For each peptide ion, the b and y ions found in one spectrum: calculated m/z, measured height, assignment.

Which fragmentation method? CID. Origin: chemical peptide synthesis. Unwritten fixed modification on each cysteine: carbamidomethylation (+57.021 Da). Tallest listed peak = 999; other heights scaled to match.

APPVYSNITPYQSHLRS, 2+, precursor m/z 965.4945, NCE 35
365.218,40 b4
375.235,30 y3
512.294,60 y4
528.282,90 b5
544.778,10 y9 2+
599.326,140 y5
615.314,40 b6
658.341,20 y11 2+
701.857,10 y12 2+
727.385,80 y6
729.357,60 b7
783.389,50 y13 2+
832.923,20 y14 2+
842.441,310 b8
881.450,310 y15 2+
890.448,50 y7
912.973,380 b16 2+
929.976,509 y16 2+
943.488,340 b9
987.501,999 y8
1088.548,819 y9
1201.632,130 y10
1203.604,60 b11
1315.675,150 y11
1331.663,50 b12
1402.707,240 y12
1418.695,20 b13
1555.754,30 b14
1565.771,120 y13
1664.839,20 y14
1668.838,30 b15
1761.892,120 y15

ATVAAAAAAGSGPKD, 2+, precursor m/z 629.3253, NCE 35
262.140,40 y2
272.160,40 b3
316.156,20 y7 2+
343.198,110 b4
351.674,20 y8 2+
359.193,220 y3
387.193,10 y9 2+
414.235,210 b5
416.214,619 y4
422.712,10 y10 2+
458.230,30 y11 2+
485.272,310 b6
503.246,380 y5
543.283,110 y13 2+
556.309,340 b7
560.267,999 y6
562.807,519 b14 2+
593.807,110 y14 2+
698.383,490 b9
702.342,539 y8
755.405,310 b10
773.379,519 y9
842.437,430 b11
844.416,440 y10
899.458,80 b12
915.453,370 y11
986.490,170 y12
996.511,20 b13
1085.559,30 y13
1124.606,20 b14

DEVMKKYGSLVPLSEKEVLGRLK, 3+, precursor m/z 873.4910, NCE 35
245.077,20 b2
260.197,30 y2
344.145,180 b3
416.298,20 y3
471.808,40 y8 2+
473.319,100 y4
475.186,80 b4
476.234,20 b8 2+
536.330,20 y9 2+
579.846,50 y10 2+
586.404,130 y5
603.281,30 b5
625.826,30 b11 2+
636.388,20 y11 2+
674.352,10 b12 2+
684.914,360 y12 2+
685.472,539 y6
730.895,20 b13 2+
731.376,150 b6
734.448,60 y13 2+
774.411,20 b14 2+
790.990,70 y14 2+
814.515,300 y7
834.506,220 y15 2+
838.932,40 b15 2+
863.017,160 y16 2+
894.439,80 b7
902.979,90 b16 2+
942.609,130 y8
944.549,999 y17 2+
951.460,70 b8
967.501,80 b17 2+
1008.596,989 y18 2+
1017.035,60 b18 2+
1038.492,30 b9
1071.652,90 y9
1072.644,330 y19 2+
1073.577,310 b19 2+
1102.088,30 b20 2+
1138.164,160 y20 2+
1151.577,50 b10
1158.684,130 y10
1180.138,40 b21 2+
1187.698,40 y21 2+
1236.680,60 b22 2+
1250.645,290 b11
1252.219,80 y22 2+
1271.768,30 y11
1368.821,430 y12
1460.782,20 b13
1467.889,20 y13
1676.856,10 b15

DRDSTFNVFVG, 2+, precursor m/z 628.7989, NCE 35
322.176,70 y3
468.215,30 b8 2+
535.287,20 y5
541.749,320 b9 2+
571.285,10 y10 2+
575.242,10 b5
591.283,999 b10 2+
722.310,20 b6
836.353,30 b7
935.422,180 b8
1082.490,170 b9